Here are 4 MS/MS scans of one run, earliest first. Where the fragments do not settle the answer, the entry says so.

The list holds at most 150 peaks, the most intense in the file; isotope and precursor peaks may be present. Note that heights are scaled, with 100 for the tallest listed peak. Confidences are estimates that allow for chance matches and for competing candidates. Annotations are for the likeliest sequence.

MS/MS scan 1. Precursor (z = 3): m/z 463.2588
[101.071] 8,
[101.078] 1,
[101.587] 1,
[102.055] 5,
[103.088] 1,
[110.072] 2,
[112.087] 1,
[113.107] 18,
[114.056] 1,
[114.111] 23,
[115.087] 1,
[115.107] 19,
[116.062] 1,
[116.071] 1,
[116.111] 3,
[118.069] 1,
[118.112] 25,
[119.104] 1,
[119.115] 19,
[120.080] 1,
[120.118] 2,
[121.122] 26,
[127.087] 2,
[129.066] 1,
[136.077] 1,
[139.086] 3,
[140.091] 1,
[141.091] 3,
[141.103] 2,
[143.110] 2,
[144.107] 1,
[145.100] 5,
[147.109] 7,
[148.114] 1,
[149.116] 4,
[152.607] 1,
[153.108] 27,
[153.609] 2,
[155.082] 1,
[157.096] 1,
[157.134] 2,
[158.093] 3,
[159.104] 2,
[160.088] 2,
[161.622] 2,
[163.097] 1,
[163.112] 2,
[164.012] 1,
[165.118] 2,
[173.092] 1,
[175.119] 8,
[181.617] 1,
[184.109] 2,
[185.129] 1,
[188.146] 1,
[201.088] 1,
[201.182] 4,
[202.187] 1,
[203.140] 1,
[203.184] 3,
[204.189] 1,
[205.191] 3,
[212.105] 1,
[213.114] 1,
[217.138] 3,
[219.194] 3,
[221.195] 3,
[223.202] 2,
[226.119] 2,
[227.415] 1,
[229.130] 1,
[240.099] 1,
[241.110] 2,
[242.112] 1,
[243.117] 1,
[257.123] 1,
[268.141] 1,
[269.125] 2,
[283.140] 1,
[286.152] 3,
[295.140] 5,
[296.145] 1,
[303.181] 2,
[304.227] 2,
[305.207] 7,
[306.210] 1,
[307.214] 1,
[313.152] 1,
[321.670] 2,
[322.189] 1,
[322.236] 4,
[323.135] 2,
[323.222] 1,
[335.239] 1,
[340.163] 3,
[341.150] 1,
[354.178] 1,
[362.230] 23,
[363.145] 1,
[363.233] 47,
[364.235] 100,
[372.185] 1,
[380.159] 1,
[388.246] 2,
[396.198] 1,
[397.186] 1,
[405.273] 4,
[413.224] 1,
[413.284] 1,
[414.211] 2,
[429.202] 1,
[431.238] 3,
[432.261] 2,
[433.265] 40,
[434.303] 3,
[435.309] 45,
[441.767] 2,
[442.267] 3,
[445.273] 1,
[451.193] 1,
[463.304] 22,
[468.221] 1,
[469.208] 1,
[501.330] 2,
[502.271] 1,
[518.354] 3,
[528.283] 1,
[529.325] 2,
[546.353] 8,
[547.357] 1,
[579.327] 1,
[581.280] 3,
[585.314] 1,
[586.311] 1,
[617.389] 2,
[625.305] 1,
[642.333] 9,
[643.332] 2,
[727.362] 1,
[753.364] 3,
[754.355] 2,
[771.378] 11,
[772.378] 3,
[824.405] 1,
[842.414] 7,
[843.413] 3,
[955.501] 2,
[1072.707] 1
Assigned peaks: 433.265 b1, 121.122 reporter ion, 118.112 reporter ion, 114.111 reporter ion, 115.107 reporter ion, 119.115 reporter ion, 113.107 reporter ion, 771.378 y7, 642.333 y6, 546.353 b2, 175.119 y1, 101.071 imm(Q), 842.414 y8, 102.055 imm(E), 405.273 a1, 116.111 reporter ion, 772.378 y7 13C, 431.238 y3, 753.364 y7-H2O, 158.093 y1-NH3, 843.413 y8 13C, 518.354 a2, 286.152 y2-NH3, 340.163 int(GT(-h2o)AQ), 643.332 y6 13C, 120.118 reporter ion, 414.211 y3-NH3, 617.389 b3, 754.355 y7-NH3, 303.181 y2, 321.670 y6 2+, 529.325 b2-NH3, 955.501 y9, 212.105 int(GT(-h2o)A), 313.152 y6-NH3 2+, 112.087 imm(R-NH3), 625.305 y6-NH3, 119.104 reporter ion, 585.314 y5, 502.271 y4, 824.405 y8-H2O, 547.357 b2 13C, 413.224 y3-H2O, 283.140 int(T(-h2o)AQ)
Top candidate: (itraq8)-QLAEGT(-h2o)AQQR, probability 85% / something unlisted, probability 15%
PTMs: an iTRAQ 8-plex tag on the N-terminus and dehydration on T6
Chemical formula: C51[13C]7H98N19[15N]O19
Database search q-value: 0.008

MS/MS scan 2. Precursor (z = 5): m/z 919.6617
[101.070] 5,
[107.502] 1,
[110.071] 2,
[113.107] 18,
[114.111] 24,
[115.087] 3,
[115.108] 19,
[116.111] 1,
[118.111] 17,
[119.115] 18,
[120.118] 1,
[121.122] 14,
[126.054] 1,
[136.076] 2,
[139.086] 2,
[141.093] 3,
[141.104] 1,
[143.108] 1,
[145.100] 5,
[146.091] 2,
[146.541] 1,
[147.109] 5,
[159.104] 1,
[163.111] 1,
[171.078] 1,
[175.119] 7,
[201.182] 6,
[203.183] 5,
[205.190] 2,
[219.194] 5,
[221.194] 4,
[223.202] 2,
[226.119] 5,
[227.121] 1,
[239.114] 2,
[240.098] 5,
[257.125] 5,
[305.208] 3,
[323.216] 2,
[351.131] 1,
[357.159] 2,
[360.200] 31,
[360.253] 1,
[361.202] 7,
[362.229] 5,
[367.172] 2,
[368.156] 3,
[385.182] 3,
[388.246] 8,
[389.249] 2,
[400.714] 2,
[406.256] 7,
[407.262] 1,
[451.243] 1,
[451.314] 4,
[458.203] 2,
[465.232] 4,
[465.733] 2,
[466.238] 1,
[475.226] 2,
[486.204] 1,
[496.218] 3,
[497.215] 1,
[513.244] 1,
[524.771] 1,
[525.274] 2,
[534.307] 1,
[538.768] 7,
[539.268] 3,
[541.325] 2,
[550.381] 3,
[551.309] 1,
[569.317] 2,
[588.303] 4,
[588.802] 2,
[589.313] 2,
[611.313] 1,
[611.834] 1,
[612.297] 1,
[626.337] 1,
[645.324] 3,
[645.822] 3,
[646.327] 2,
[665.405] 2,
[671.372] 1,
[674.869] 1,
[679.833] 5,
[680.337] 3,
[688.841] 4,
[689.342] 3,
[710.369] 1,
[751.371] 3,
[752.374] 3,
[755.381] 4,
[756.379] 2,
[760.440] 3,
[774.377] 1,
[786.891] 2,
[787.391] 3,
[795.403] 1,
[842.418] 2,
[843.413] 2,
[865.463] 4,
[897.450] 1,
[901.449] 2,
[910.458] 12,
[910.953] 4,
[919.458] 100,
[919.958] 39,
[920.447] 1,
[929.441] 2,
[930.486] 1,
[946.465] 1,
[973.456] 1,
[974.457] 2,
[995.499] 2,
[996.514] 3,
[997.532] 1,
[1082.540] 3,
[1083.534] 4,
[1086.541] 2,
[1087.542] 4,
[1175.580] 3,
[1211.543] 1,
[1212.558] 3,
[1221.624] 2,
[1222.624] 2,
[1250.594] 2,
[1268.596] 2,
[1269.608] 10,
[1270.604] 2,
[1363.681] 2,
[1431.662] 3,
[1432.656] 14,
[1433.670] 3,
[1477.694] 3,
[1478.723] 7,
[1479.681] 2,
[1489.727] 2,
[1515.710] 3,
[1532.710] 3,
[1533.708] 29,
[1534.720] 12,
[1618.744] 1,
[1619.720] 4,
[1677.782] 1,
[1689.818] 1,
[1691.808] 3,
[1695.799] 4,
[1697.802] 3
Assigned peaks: 114.111 reporter ion, 115.108 reporter ion, 119.115 reporter ion, 113.107 reporter ion, 118.111 reporter ion, 121.122 reporter ion, 406.256 b1, 538.768 b6 2+, 101.070 imm(Q), 679.833 b9-H2O 2+, 451.314 y1, 688.841 b9 2+, 588.303 b7 2+, 465.232 b5 2+, 996.514 y6, 550.381 y2, 305.208 tag ion, 689.342 b9 2+ 13C, 539.268 b6 2+ 13C, 680.337 b9-H2O 2+ 13C, 645.822 b8 2+ 13C, 645.324 b8 2+, 1175.580 b7, 787.391 b11-NH3 2+, 1221.624 y8, 1222.624 y8 13C, 110.071 imm(H), 465.733 b5 2+ 13C, 929.441 b5, 588.802 b7 2+ 13C, 786.891 b11-H2O 2+, 400.714 b4 2+, 1489.727 b10, 646.327 b8 2+ 13C2, 665.405 y3, 1363.681 b20-NH3 2+, 407.262 b1 13C, 671.372 b3, 120.118 reporter ion, 1677.782 b25-NH3 2+, 611.313 y8 2+, 116.111 reporter ion, 534.307 b2, 466.238 b5 2+ 13C2
Top candidate: (itraq8)-TQHEEFVNSLTQQQQQQQQQQQIQMPQMEADVK(itraq8) with an M+2 precursor, probability 75% / something unlisted, probability 25%

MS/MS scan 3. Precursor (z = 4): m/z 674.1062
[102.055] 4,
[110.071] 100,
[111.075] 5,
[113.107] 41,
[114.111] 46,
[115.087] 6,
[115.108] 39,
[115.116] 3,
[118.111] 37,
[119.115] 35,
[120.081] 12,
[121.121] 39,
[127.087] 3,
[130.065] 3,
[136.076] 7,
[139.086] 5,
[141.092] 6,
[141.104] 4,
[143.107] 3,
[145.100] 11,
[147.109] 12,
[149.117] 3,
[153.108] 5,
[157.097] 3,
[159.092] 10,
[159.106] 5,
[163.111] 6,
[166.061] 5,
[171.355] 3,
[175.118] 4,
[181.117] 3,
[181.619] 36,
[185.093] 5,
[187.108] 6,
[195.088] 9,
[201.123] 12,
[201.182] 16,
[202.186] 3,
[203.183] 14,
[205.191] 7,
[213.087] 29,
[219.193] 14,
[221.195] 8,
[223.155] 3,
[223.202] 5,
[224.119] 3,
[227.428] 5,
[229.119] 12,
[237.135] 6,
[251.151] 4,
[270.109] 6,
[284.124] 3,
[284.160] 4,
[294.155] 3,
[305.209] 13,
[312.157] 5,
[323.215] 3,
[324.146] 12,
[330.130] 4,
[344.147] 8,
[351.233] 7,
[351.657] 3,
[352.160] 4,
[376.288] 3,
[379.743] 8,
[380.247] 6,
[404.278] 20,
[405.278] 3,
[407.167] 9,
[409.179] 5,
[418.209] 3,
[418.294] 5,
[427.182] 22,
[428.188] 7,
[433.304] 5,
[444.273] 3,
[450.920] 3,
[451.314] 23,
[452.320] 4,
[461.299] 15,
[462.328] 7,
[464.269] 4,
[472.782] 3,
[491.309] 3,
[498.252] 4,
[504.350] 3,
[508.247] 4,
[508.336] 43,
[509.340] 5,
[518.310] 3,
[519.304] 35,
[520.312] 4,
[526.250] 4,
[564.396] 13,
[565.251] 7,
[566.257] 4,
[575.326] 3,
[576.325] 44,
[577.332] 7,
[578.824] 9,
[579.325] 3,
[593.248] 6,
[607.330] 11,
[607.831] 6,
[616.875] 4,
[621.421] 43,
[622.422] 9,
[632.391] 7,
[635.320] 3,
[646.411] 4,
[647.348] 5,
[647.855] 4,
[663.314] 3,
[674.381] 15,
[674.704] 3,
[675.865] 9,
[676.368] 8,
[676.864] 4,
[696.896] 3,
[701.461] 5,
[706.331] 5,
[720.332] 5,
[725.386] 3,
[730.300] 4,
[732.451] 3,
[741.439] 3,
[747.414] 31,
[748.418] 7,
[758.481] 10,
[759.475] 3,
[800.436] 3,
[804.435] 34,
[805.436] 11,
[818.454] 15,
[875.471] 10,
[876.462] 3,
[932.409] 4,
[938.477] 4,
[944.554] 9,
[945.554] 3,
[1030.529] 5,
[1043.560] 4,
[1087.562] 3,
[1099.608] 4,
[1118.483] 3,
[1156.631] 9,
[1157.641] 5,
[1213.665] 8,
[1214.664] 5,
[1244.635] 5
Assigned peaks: 110.071 imm(H), 114.111 reporter ion, 113.107 reporter ion, 121.121 reporter ion, 115.108 reporter ion, 118.111 reporter ion, 519.304 b2, 119.115 reporter ion, 747.414 b4, 451.314 y1, 427.182 int(PDVD), 404.278 b1, 818.454 b5, 305.209 tag ion, 564.396 y2, 607.330 y7 2+, 758.481 y3, 159.092 imm(W), 675.865 y8 2+, 1156.631 y6, 944.554 y4, 407.167 int(HGPD), 578.824 y6 2+, 1213.665 y7, 676.368 y8 2+ 13C, 379.743 y3 2+, 632.391 b3, 748.418 b4 13C, 428.188 int(PDVD) 13C, 380.247 y3 2+ 13C, 270.109 int(GPD), 607.831 y7 2+ 13C, 1157.641 y6 13C, 1030.529 b7, 433.304 y1-H2O, 111.075 imm(H) 13C, 1214.664 y7 13C, 409.179 int(DVHG), 1244.635 b9, 352.160 int(DVH), 330.130 int(DVD), 526.250 int(PDVDV), 520.312 b2 13C, 464.269 y4-NH3 2+, 676.864 y8 2+ 13C2, 452.320 y1 13C, 938.477 y13 2+, 579.325 y6 2+ 13C, 450.920 y8 3+, 491.309 a2, 725.386 y9 2+, 294.155 int(VHG), 741.439 y3-NH3, 115.116 reporter ion, 284.124 int(DAP), 376.288 a1, 405.278 b1 13C, 800.436 b5-H2O, 472.782 y4 2+, 945.554 y4 13C
Top candidate: (itraq8)-VDIDAPDVDVHGPDWH(cam)LK(itraq8), probability 60% / (itraq8)-VDIDAPDVDVHGPD(cam)WHLK(itraq8), probability 5% / something unlisted, probability 35%
These differ only in where the modification sits.

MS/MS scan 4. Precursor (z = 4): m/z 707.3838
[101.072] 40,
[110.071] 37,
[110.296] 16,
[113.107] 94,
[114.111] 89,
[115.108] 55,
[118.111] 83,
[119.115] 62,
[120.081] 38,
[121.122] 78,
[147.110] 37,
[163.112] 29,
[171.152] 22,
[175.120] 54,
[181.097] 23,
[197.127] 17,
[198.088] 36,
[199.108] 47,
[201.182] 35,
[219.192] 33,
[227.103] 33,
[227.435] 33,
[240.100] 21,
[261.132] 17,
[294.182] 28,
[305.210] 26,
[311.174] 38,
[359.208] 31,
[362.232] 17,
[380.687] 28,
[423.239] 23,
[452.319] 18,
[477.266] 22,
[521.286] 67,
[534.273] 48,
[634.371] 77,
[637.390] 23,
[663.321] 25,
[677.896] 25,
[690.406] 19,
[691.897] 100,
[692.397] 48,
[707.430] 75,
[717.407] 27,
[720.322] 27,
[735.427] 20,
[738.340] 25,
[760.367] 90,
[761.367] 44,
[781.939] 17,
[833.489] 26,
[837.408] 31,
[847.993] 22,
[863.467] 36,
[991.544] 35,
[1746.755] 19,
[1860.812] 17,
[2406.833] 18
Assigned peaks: 691.897 b7 2+, 113.107 reporter ion, 760.367 y6, 114.111 reporter ion, 118.111 reporter ion, 121.122 reporter ion, 119.115 reporter ion, 115.108 reporter ion, 175.120 y1, 534.273 y4, 692.397 b7 2+ 13C, 761.367 y6 13C, 837.408 b5, 380.687 y6 2+, 720.322 b4-H2O, 663.321 y5, 738.340 b4, 477.266 b2, 362.232 b1, 781.939 b9-H2O 2+
Top candidate: (itraq8)-GDC(cam)TVLK(itraq8)PTLMAAVPEIMDR with an M+1 precursor, probability 90%
PTMs: an iTRAQ 8-plex tag on the N-terminus, carbamidomethylation on C3 and an iTRAQ 8-plex tag on K7
Chemical formula: C108[13C]14H209N31[15N]2O36S3
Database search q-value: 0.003
From protein: long-chain-fatty-acid--CoA ligase (ACSL4, A0A452DJX1)
Location: 361-380

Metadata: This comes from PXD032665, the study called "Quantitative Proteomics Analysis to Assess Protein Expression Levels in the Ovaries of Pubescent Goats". The biological source of the sample is Capra hircus. The sample: strain: Anhui white goat; material: ovary; itraq mix: prepubertal and pubertal ovaries. The protease used was trypsin. For these measurements the instrument was Q Exactive HF.